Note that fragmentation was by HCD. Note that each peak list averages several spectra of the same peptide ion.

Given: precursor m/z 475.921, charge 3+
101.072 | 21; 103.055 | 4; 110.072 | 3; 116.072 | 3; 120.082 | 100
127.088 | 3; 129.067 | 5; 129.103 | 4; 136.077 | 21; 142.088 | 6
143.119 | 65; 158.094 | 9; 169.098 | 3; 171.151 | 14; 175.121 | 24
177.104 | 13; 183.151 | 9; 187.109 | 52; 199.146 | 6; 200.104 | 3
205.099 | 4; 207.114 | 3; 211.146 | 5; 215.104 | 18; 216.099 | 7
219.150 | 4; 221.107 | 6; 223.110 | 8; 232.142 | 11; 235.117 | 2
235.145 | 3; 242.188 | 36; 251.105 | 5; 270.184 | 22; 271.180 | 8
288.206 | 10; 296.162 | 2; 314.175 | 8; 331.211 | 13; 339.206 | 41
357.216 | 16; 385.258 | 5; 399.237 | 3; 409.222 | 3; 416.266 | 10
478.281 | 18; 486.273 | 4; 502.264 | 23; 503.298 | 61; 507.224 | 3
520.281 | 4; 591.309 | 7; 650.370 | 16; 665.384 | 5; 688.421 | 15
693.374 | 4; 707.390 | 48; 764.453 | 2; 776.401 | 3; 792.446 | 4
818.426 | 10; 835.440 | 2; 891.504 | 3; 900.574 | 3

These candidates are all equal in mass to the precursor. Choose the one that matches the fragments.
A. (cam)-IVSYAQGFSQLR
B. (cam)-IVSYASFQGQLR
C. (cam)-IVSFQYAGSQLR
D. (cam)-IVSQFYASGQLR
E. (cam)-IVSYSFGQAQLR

A. Totals of matched b and y ions: 10 for A, 8 for B, 6 for C, 5 for D and 6 for E.

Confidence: 99%
Peak labels:
ion	m/z
y1	175.121
y2	288.206
y3	416.266
y4	503.298
y5	650.370
y6	707.390
b2	270.184
b3	357.216
b4	520.281
b7	776.401
y1-NH3	158.094
y2-NH3	271.180
y3-NH3	399.237
y4-NH3	486.273
y7-NH3	818.426
y7-H2O++	409.222
b3-H2O	339.206
a1	143.119
a2	242.188
internal VS-H2O	169.098
internal GF-CO	177.104
internal VS	187.109
internal AQ	200.104
internal GF	205.099
internal SQ	216.099
internal SY-CO	223.110
internal SY	251.105
immonium Q	101.072
immonium F	120.082
immonium Y	136.077